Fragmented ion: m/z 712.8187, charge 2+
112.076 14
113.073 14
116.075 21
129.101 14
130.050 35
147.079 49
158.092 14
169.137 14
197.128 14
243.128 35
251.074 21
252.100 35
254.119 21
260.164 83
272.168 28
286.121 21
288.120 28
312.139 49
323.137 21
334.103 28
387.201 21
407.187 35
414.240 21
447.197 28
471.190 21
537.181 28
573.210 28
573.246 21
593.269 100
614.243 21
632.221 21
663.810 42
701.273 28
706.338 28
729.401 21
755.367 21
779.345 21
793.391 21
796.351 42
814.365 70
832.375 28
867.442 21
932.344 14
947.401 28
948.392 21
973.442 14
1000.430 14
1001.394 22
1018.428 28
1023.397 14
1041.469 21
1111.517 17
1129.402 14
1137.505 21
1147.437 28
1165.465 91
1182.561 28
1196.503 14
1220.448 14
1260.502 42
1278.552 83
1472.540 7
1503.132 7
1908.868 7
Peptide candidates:
* EGTSQESIDAM[Oxidation]LQ 90%
Modified residues: oxidation on M11 | Chemical formula: C56H93N15O26S | Theoretical neutral mass: 1423.6137 Da | Precursor mass error: +6.4 ppm | Intensity explained: 46% | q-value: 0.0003 | Specificity: one end was not made by the enzyme | Order not fixed by the main ion series: E1-T3, S4-E6
Labelled peaks:
147.08: y1
260.16: y2
593.27: y5
706.34: y6
793.39: y7
1137.51: y10
288.12: b3
832.38: b8
947.40: b9
1018.43: b10
1165.47: b11
1278.55: b12
130.05: y1-NH3
414.24: y4-CH4SO
614.24: b6-H2O
701.27: b7-H2O
814.37: b8-H2O
1000.43: b10-H2O
1001.39: b10-NH3
1147.44: b11-H2O

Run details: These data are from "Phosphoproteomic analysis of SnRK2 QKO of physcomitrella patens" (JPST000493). Conditions of this sample: organism: Physcomitrella patens. Proteolytic enzyme: trypsin. Instrument for these spectra: TripleTOF 5600.